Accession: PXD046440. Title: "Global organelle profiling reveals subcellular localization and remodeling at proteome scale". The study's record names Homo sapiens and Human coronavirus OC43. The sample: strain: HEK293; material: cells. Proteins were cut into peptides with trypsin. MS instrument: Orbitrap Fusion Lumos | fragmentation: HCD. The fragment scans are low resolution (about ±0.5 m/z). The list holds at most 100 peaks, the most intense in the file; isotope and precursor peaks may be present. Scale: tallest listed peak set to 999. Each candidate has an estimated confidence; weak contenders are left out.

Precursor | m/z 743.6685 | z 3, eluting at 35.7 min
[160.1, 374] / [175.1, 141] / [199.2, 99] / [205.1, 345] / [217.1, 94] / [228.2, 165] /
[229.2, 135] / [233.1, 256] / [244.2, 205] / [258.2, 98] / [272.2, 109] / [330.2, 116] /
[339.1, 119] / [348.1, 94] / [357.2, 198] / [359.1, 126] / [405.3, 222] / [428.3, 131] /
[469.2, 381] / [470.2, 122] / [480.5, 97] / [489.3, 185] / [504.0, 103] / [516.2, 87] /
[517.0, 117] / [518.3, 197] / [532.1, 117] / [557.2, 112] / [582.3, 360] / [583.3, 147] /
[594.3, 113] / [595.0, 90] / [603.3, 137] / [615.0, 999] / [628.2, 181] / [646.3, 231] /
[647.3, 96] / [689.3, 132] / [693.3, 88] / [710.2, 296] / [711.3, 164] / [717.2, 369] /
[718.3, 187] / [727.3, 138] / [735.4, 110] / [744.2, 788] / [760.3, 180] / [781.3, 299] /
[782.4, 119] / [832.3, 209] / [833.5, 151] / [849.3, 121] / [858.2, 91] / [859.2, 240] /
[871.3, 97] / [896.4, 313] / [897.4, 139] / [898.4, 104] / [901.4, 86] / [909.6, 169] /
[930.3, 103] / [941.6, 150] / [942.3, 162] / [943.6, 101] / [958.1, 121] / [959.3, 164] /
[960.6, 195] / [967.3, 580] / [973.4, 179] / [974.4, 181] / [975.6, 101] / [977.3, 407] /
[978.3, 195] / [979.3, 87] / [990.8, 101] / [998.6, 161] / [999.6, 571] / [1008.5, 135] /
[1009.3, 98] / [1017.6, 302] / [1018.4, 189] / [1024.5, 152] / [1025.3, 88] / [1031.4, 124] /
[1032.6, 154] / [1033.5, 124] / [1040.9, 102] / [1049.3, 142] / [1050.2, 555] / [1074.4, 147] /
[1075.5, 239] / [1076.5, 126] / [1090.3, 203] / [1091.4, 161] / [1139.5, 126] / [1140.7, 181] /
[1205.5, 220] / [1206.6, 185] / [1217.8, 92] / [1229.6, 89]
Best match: MTDTERDQIDQDAQIFM[+15.9949]R, 0.99
Modified residues: oxidation on M17
Formula: C90H145N27O35S2
Mass error: -0.0 ppm
Cleavages seen: 12 of 17
Neutral mass: 2227.984 Da
Residues the ladder does not order: M1-T2, T4-D7, F16-M17
Identified fragments: y1 (175.1), a2 (205.1), b2 (233.1), b3 (348.1), y3 (469.2), y3+i (470.2), b8^2 (489.3), y4 (582.3), y4+i (583.3), b10-H2O^2 or y14^3 (594.3), b10^2 (603.3), y5-NH3 (693.3), y5 (710.2), y5+i (711.3), b6-NH3 (717.2), b6-NH3+i (718.3), b13^2 (760.3), y6 (781.3), y6+i (782.4), b7 (849.3), y7 (896.4), y7+i (897.4), y15^2 (941.6), b8 (977.3), b8+i (978.3), y8 (1024.5), y8+i (1025.3), y9 (1139.5), b10 (1205.5), b10+i (1206.6)